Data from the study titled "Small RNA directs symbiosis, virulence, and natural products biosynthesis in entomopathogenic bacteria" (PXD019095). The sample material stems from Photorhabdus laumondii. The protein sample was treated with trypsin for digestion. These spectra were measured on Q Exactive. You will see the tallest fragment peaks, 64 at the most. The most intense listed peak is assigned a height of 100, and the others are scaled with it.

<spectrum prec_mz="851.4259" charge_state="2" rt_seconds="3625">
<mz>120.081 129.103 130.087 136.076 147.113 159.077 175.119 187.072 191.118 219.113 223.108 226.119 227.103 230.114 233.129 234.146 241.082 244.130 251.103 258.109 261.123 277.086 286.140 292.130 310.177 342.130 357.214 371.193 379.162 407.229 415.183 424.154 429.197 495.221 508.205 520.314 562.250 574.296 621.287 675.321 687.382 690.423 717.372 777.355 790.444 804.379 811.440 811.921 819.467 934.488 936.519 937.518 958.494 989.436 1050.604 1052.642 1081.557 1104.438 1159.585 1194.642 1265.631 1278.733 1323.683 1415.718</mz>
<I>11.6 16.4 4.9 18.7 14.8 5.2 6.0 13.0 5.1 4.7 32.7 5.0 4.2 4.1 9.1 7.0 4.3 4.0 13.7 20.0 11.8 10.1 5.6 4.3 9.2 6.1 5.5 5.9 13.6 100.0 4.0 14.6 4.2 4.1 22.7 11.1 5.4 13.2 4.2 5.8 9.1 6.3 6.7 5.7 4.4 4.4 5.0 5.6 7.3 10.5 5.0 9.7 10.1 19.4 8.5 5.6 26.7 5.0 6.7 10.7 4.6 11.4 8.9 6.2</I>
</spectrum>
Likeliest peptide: SYQEIFDEGLIPYK
Reliability: 99%
Modifications: none
Molecular formula: C80H116N16O25
Monoisotopic mass: 1700.8298 Da
Intensity explained: 64%
Cleavages seen: 11 of 13
Observed mass: 1700.837 Da
Fragment annotation: 407.23 y3, 223.11 a2, 1081.56 y9, 508.21 b4, 258.11 internal QE, 136.08 imm Y, 129.10 y1-H2O, 147.11 y1, 251.10 b2, 379.16 b3, 187.07 internal EG, 261.12 internal PY, 120.08 imm F, 520.31 y4, 1194.64 y10, 934.49 y8, 310.18 y2, 233.13 internal PY-CO, 1323.68 y11, 819.47 y7, 717.37 y12-H2O++, 690.42 y6, 371.19 internal QEI, 159.08 internal EG-CO, 130.09 y1-NH3, 292.13 internal YQ, 621.29 b5, 230.11 internal QE-CO, 415.18 internal DEGL